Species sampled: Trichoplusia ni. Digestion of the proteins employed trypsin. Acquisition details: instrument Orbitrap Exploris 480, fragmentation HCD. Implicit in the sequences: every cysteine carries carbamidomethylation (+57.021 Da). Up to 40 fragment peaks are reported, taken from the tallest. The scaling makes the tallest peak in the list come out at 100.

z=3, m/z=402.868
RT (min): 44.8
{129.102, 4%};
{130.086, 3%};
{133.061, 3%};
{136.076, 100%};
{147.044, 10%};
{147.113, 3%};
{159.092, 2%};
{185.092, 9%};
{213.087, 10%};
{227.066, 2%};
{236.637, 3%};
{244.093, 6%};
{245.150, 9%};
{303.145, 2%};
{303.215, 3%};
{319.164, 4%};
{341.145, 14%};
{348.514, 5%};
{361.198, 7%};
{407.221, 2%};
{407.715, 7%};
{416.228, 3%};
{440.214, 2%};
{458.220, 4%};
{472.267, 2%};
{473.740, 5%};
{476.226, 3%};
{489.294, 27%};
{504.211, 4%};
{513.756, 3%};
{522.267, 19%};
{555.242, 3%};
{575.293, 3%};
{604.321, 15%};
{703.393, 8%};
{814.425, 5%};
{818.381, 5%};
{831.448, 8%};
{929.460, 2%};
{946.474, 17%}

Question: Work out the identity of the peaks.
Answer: {"y1-H2O+": 129.102, "y1-NH3+": 130.086, "Y immonium": 136.076, "y1+": 147.113, "W immonium": 159.092, "internal PD-CO": 185.092, "internal PD": 213.087, "y3-NH3++": 236.637, "internal DQ": 244.093, "y3++": 245.150, "y2+": 303.215, "internal PDQ": 341.145, "y8+++": 348.514, "y6-H2O++": 407.221, "y6-NH3++": 407.715, "y6++": 416.228, "internal PDQV": 440.214, "y3-NH3+": 472.267, "y7++": 473.740, "y3+": 489.294, "b4+": 504.211, "y8-NH3++": 513.756, "y8++": 522.267, "internal PDQVD": 555.242, "y4+": 604.321, "y5+": 703.393, "y6-NH3+": 814.425, "y6+": 831.448, "y7+": 946.474}

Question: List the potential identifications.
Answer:
- YPDQVDWRK - confident, 99%